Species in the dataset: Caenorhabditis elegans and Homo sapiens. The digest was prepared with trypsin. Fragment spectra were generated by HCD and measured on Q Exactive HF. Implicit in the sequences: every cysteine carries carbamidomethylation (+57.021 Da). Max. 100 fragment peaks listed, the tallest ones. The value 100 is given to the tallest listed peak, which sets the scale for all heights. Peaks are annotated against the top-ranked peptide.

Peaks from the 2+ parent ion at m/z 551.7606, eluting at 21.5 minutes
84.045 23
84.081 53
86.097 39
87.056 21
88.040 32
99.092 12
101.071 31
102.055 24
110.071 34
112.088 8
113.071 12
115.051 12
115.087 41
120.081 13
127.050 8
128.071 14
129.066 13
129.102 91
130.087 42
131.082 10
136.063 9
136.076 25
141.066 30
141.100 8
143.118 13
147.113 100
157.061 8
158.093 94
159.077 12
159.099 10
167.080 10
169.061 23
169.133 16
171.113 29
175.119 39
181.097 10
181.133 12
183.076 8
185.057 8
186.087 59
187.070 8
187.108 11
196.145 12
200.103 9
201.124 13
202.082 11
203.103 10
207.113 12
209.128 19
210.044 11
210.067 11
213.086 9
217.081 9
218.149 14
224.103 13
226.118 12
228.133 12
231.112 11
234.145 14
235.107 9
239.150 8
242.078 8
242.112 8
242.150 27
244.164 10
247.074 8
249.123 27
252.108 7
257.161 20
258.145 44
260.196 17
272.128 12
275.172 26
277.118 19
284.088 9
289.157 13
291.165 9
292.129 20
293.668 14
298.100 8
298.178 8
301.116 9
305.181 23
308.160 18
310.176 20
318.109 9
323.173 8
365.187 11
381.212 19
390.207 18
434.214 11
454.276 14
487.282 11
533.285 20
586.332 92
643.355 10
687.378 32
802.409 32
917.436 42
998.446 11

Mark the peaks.
87.056	a1
88.040	imm(D)
112.088	imm(R-NH3)
158.093	a2
169.061	b2-NH3
175.119	y1
186.087	b2
284.088	b3-NH3
289.157	y2
293.668	y5 2+
298.178	int TPV
301.116	b3
390.207	y3
586.332	y5
687.378	y6
802.409	y7
917.436	y8

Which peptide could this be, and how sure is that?
#1 NADDTPVTNR 0.99

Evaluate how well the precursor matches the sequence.
Calculated m/z 551.7598 implies an error of +1.4 ppm.

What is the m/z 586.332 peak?
The ion observed at m/z 586.332 is y5. It represents the last 5 residues (PVTNR), charge 1+.